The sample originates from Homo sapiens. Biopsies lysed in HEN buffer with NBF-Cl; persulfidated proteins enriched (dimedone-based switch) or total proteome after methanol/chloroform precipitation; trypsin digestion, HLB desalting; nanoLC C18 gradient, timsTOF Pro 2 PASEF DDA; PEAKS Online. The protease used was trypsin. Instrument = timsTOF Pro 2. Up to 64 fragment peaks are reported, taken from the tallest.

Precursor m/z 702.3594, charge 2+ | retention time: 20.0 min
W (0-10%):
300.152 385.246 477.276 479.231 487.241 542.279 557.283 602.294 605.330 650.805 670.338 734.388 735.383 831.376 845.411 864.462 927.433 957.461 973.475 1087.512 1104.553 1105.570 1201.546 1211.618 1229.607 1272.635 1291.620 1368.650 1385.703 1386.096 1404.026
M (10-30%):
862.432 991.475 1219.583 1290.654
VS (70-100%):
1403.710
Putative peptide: LADLEQEQSSKR, 99%
Modifications: none
Formula: C57H98N18O23
Calculated mass: 1402.7052 Da
Matched intensity: 77%
Measured neutral mass: 1402.704 Da
Order taken from the database: L1-A2, S9-K11
Interpreted peaks: 477.276 (y4) | 605.330 (y5 +Q) | 734.388 (y6 +E) | 862.432 (y7 +Q) | 991.475 (y8 +E) | 1104.553 (y9 +L) | 1219.583 (y10 +D) | 300.152 (b3 +LAD) | 542.279 (b5 +LE) | 670.338 (b6 +Q) | 927.433 (b8 +EQ) | 1229.607 (b11 +SSK) | 845.411 (y7-NH3) | 973.475 (y8-H2O) | 487.241 (y8-H2O(2+)) | 1087.512 (y9-NH3) | 1272.635 (y11-H2O) | 1403.710 (precursor)